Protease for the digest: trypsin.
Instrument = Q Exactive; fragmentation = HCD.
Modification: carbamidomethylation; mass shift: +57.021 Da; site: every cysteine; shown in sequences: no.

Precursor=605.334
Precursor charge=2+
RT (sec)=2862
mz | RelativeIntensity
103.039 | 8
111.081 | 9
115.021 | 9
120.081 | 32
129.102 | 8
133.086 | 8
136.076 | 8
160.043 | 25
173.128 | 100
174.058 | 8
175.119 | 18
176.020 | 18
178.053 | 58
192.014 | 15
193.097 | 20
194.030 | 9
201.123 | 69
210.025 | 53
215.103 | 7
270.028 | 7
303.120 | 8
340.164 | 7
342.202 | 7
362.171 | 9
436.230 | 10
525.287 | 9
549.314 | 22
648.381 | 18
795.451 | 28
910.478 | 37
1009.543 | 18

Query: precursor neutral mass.
1208.653 Da; that is (m/z − 1.00728) times 2.

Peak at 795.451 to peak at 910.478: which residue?
Peak-to-peak difference 115.027; matches aspartate (D), residue mass 115.027.

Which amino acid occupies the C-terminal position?
R = arginine.

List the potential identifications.
SLVDFVLFNR
ID confidence: 99%
Other contenders: -

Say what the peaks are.
175.119	y1 +R
436.230	y3 +FN
549.314	y4 +L
648.381	y5 +V
795.451	y6 +F
910.478	y7 +D
1009.543	y8 +V
201.123	b2 +SL
173.128	a2
215.103	VD internal
362.171	VDF internal
120.081	immonium F